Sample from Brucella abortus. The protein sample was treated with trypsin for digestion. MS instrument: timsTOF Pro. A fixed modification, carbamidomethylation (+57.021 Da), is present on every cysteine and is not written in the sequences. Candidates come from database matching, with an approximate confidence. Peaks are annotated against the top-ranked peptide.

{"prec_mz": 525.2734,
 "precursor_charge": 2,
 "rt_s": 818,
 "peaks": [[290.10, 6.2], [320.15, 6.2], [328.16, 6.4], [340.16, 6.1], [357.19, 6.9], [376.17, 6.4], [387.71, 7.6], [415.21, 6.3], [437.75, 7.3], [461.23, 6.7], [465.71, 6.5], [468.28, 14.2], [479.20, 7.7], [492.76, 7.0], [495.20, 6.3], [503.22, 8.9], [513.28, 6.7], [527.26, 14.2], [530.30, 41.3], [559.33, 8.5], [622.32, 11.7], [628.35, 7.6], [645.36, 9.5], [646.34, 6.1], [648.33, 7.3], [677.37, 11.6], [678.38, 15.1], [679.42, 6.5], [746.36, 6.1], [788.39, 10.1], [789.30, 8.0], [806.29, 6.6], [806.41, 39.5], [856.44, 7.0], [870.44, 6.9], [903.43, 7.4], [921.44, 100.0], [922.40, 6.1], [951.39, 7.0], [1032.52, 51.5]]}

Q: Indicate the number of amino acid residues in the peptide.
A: Its length is 9 residues.

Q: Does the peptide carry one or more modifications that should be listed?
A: The answer is no.

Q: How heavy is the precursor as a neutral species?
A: Taking the proton mass 1.00728 off the m/z and then multiplying by 2 gives 1048.532 Da.

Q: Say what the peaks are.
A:
y5	530.30
y6 +F	677.37
y7 +E	806.41
y8 +D	921.44
y8^2	461.23
y3-NH3	357.19
y5-NH3	513.28
y7-H2O	788.39
y8-H2O	903.43

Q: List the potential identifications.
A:
* KDEFGVAQR (very high)

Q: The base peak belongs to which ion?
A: The ion at m/z 921.44 is y8, corresponding to the last 8 residues (DEFGVAQR), charge 1+.

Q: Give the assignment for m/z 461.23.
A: It is y8^2 at m/z 461.23: the last 8 residues (DEFGVAQR), charge 2+.